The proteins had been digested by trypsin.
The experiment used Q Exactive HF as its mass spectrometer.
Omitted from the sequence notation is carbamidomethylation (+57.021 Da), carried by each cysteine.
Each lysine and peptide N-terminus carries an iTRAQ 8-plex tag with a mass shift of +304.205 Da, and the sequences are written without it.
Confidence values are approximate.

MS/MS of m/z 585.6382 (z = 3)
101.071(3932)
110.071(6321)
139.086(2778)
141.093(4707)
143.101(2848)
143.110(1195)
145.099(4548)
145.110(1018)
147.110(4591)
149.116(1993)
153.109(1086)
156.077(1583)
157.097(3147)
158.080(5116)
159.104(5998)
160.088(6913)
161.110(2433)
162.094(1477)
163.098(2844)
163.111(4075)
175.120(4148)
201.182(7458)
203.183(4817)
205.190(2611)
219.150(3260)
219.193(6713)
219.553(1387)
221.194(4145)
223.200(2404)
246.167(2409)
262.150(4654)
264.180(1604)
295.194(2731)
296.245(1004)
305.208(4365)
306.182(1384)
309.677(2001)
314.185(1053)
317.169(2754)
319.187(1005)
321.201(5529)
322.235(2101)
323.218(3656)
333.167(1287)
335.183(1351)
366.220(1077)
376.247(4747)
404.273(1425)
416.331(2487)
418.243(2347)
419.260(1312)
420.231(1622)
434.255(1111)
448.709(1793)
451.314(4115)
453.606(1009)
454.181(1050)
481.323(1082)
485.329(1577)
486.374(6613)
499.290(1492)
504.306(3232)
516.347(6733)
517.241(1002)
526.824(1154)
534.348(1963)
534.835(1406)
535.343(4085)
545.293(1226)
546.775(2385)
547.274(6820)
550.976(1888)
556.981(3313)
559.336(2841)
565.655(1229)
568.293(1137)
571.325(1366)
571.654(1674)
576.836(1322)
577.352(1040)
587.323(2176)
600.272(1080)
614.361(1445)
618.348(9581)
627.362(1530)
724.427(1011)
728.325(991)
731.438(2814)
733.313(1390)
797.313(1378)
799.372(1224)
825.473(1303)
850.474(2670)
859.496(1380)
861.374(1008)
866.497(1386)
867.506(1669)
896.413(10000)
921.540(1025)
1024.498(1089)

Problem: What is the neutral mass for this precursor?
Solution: 1753.893 Da, the result of (m/z minus 1.00728) times 3.

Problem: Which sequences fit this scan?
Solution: AQNLQPAQQHCR
Confidence in the match: 0.99

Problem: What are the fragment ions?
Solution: imm(Q) = 101.071, imm(H) = 110.071, y1 = 175.120, b1 = 376.247, y7(2+) = 448.709, b2 = 504.306, y4 = 600.272, b3 = 618.348, y5 = 728.325, b4 = 731.438, y6 = 799.372, b5 = 859.496, y7 = 896.413